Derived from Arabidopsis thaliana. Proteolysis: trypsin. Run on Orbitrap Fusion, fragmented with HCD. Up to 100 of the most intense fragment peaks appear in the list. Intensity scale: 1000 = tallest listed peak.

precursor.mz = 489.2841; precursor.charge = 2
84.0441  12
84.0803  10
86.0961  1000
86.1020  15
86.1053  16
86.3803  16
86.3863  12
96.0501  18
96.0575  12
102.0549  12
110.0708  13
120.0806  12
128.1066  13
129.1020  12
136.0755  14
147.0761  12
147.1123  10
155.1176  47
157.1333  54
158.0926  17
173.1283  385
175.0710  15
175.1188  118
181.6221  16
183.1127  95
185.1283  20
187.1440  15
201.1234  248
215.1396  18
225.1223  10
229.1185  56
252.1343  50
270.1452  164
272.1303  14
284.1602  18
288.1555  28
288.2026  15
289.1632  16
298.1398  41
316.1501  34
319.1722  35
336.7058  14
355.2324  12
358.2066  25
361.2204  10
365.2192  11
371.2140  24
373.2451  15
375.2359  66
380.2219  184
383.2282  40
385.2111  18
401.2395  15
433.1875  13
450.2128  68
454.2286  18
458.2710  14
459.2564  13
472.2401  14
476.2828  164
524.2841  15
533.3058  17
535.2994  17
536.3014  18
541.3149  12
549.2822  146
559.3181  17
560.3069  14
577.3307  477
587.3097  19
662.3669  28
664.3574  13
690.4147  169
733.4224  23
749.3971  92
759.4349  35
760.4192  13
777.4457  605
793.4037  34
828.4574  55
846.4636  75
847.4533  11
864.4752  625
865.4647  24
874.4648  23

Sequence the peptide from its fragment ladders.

The precursor, m/z 489.2841 with charge state 2+, has neutral mass 976.554 Da.

y-ion series, C-terminus onward, starting at 19.018 (water plus a proton):
y1 175.1188: +156.1010 = R
y2 288.2026: +113.0838 = L/I
y3 375.2359: +87.0333 = S
y4 476.2828: +101.0469 = T
y5 577.3307: +101.0479 = T
y6 690.4147: +113.0840 = L/I
y7 777.4457: +87.0310 = S
y8 864.4752: +87.0295 = S
The whole peptide (MH+) lies 113.09 above the last y ion, matching L/I

b ladder (N-terminus first), start = proton (1.007):
b2 201.1234: +200.1161 = a gap that fits L/I + S, or T + V (order open)
b3 288.1555: +87.0321 = S
b4 401.2395: +113.0840 = L/I

ISSLTTSLR matches; calculated mass 976.555 Da. The ladders do not distinguish L from I.

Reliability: almost certain
What each peak is: 86.0961 -> imm L/I, 864.4752 -> y8, 777.4457 -> y7, 577.3307 -> y5, 173.1283 -> a2, 201.1234 -> b2, 380.2219 -> y7-H2O++, 690.4147 -> y6, 476.2828 -> y4, 270.1452 -> b3-H2O, 175.1188 -> y1, 183.1127 -> b2-H2O, 846.4636 -> y8-H2O, 375.2359 -> y3, 383.2282 -> b4-H2O, 759.4349 -> y7-H2O, 288.1555 -> b3, 358.2066 -> y3-NH3, 215.1396 -> internal-LT, 158.0926 -> y1-NH3, 559.3181 -> y5-H2O, 175.0710 -> internal-SS, 373.2451 -> a4, 288.2026 -> y2, 187.1440 -> internal-LT-CO, 401.2395 -> b4, 560.3069 -> y5-NH3, 458.2710 -> y4-H2O, 336.7058 -> y6-H2O++, 459.2564 -> y4-NH3, 760.4192 -> y7-NH3, 147.0761 -> internal-SS-CO, 847.4533 -> y8-NH3